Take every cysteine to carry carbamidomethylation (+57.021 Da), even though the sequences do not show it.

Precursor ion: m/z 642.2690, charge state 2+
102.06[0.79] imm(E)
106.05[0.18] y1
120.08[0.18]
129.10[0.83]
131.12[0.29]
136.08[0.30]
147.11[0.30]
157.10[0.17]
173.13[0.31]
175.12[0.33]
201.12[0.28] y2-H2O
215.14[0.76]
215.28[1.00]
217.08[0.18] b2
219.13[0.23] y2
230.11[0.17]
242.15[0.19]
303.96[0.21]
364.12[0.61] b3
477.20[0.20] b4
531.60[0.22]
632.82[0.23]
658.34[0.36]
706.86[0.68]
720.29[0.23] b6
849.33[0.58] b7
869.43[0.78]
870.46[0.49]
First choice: TDM[+15.9949]IDQEESIS [confident]
Monoisotopic mass: 1282.5235 Da | Precursor error: -0.0 ppm | Explained intensity: 30% | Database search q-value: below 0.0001 | Source protein: Translin-associated protein X (Tsnax, Q9QZE7) | Location: 280-290

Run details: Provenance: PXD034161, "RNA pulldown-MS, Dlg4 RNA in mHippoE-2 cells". Source species: Mus musculus. Sample conditions: strain: mHippoE-2; material: hippocampal cell line lysate; extract: RNA pulldown, streptavidin-agarose, biotin elution. The proteins were cleaved with trypsin. Tandem mass spectra were obtained on Q Exactive HF.